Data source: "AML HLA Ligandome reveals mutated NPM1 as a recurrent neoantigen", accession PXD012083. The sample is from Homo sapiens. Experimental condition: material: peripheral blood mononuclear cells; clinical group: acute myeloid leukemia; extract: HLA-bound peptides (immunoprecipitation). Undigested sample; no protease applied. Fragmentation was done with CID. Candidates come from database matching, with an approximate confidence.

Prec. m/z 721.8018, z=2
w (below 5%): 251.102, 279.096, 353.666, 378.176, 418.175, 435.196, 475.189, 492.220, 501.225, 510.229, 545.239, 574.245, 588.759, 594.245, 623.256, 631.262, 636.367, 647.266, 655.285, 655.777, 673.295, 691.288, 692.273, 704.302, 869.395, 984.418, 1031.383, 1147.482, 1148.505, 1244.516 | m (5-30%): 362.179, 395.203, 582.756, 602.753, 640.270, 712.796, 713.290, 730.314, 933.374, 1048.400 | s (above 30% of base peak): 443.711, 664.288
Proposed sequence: DYYDRGYDRGY (firm)
PTMs: none; Matched intensity: 84%; Bonds covered: 10 of 10; Measured neutral mass: 1441.589 Da; Order taken from the database: none
Annotated peaks: a2 = 251.102, b2 = 279.096, y3-NH3 = 378.176, y3 = 395.203, y7-NH3(2+) = 435.196, y7(2+) = 443.711, y4-H2O = 492.220, y8(2+) = 501.225, y4 = 510.229, y9-NH3(2+) = 574.245, y9(2+) = 582.756, b9-NH3(2+) = 594.245, b9(2+) = 602.753, b10(2+) = 631.262, y5-H2O = 655.285, y10-NH3(2+) = 655.777, y10(2+) = 664.288, y5 = 673.295, precursor-H2O(2+) = 712.796, b5 = 713.290, y6 = 730.314, y7-NH3 = 869.395, b7 = 933.374, y8-NH3 = 984.418, b8 = 1048.400, y9-NH3 = 1147.482